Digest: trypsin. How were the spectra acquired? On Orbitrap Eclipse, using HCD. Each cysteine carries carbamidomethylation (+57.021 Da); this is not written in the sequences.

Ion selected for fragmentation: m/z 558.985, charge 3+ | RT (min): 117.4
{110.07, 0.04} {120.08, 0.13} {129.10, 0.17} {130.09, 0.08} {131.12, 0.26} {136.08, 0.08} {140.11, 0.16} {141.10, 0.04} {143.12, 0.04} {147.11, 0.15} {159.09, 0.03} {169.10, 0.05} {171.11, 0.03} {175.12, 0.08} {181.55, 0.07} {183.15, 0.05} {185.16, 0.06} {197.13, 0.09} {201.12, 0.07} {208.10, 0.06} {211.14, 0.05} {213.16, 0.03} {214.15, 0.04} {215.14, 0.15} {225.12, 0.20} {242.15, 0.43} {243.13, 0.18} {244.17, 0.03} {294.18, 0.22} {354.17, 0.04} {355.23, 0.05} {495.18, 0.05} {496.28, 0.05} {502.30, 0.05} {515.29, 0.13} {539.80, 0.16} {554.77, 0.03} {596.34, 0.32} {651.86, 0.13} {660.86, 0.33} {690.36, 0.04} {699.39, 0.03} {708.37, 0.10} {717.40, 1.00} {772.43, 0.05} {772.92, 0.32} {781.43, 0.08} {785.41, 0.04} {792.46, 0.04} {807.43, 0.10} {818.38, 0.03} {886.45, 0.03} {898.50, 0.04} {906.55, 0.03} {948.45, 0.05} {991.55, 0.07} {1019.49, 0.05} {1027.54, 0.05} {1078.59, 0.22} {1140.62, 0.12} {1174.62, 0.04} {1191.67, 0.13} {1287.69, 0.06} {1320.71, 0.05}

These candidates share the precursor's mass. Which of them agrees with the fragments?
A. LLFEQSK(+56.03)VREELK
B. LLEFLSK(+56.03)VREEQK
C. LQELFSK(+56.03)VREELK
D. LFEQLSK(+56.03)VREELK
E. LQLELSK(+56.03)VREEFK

Result: E, LQLELSK(+56.03)VREEFK.

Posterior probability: 90%
Interpreted peaks:
ion	m/z
Imm-F	120.08
y1-H2O	129.10
y1-NH3	130.09
y1	147.11
internal LS	201.12
a2	214.15
internal LE-CO	215.14
b2-NH3	225.12
b2	242.15
internal LE	243.13
y2	294.18
b3	355.23
y7^2	496.28
y8^2	539.80
y9^2	596.34
y10-H2O^2	651.86
y10^2	660.86
y5	708.37
y11^2	717.40
y12-H2O^2	772.43
y12-NH3^2	772.92
y12^2	781.43
y6	807.43
y7	991.55
y8	1078.59
y9	1191.67
y10	1320.71